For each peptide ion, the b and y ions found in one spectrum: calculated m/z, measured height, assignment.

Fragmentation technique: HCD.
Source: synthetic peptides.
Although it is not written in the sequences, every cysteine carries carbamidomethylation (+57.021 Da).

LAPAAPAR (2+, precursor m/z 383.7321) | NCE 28
175.119	1	y1
185.128	5	b2
291.672	100	y6^2+
327.190	2	y7^2+
343.209	8	y3
414.246	16	y4
485.283	20	y5
582.336	23	y6
653.373	1	y7

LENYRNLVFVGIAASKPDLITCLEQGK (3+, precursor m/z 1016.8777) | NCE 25
147.113	7	y1
204.134	8	y2
332.193	11	y3
461.235	6	y4
574.320	4	y5
575.306	7	b9^2+
624.840	5	b10^2+
637.326	6	y11^2+
653.351	27	b11^2+
701.374	9	y12^2+
709.893	9	b12^2+
734.350	6	y6
744.890	5	y13^2+
745.412	19	b13^2+
780.409	7	y14^2+
780.930	9	b14^2+
790.384	3	b6
815.927	6	y15^2+
824.446	6	b15^2+
835.398	13	y7
872.469	17	y16^2+
888.494	14	b16^2+
900.980	5	y17^2+
948.482	6	y8
994.534	9	b18^2+
1002.537	32	b8
1051.076	4	b19^2+
1061.566	7	y9
1107.618	4	b20^2+
1149.605	10	b9
1248.674	18	b10
1273.646	100	y11
1305.695	9	b11
1359.220	10	b24^2+
1401.741	8	y12
1418.779	13	b12
1423.250	4	b25^2+
1488.773	9	y13
1489.816	14	b13
1559.810	6	y14
1560.853	12	b14
1647.885	7	b15

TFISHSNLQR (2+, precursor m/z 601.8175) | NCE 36
175.119	16	y1
249.123	64	b2
303.178	5	y2
362.207	4	b3
377.701	30	y6^2+
416.262	4	y3
421.217	27	y7^2+
449.239	1	b4
477.759	12	y8^2+
530.305	13	y4
551.294	6	y9^2+
586.298	1	b5
617.337	61	y5
673.330	1	b6
754.395	38	y6
787.373	1	b7
841.427	100	y7
900.457	1	b8
954.512	44	y8
1101.580	1	y9

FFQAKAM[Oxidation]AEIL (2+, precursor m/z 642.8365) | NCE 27
132.102	13	y1
245.186	39	y2
295.144	30	b2
420.707	4	b7^2+
423.203	17	b3
445.266	1	y4
456.226	12	b8^2+
494.240	11	b4
495.768	1	y9^2+
520.747	73	b9^2+
569.302	1	y10^2+
577.289	12	b10^2+
622.335	3	b5
693.372	5	b6
791.433	9	y7
840.407	10	b7
862.470	18	y8
911.444	14	b8
990.529	22	y9
1040.487	100	b9
1137.597	2	y10
1153.571	12	b10

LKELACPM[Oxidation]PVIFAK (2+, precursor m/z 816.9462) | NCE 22
147.113	12	y1
218.150	16	y2
242.186	31	b2
365.218	43	y3
371.229	30	b3
478.302	12	y4
484.313	21	b4
555.350	49	b5
674.424	17	y6
696.357	15	y12^2+
708.375	7	b12^2+
715.381	70	b6
743.893	13	b13^2+
760.404	20	y13^2+
918.512	100	y8
959.469	10	b8
1078.542	71	y9
1149.579	45	y10
1155.590	14	b10
1262.664	25	y11
1268.674	26	b11
1391.706	44	y12
1415.743	14	b12
1486.780	10	b13

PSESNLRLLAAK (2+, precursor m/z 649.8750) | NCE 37
147.113	80	y1
185.092	39	b2
218.150	46	y2
289.187	23	y3
314.135	12	b3
392.701	24	b7^2+
401.167	4	b4
402.271	7	y4
449.243	26	b8^2+
493.311	4	y9^2+
505.785	9	b9^2+
515.210	4	b5
515.355	6	y5
541.304	9	b10^2+
557.833	7	y10^2+
601.349	13	y11^2+
628.294	4	b6
671.456	13	y6
784.395	19	b7
784.540	13	y7
897.479	20	b8
898.583	19	y8
985.615	58	y9
1010.563	21	b9
1081.600	32	b10
1114.658	43	y10
1152.637	16	b11
1201.690	100	y11

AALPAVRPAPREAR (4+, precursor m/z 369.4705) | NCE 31
143.081	6	b2
175.119	2	y1
246.156	6	y2
256.166	1	b3
314.680	1	y5^2+
318.186	1	y8^3+
350.198	1	y6^2+
351.209	1	y9^3+
374.888	4	y10^3+
398.725	5	y7^2+
407.239	100	y11^3+
410.575	1	b12^3+
424.261	1	b9^2+
444.933	36	y12^3+
468.613	16	y13^3+
476.775	1	y8^2+
526.310	1	y9^2+
561.828	3	y10^2+
610.355	13	y11^2+
628.353	1	y5
666.897	1	y12^2+
796.442	1	y7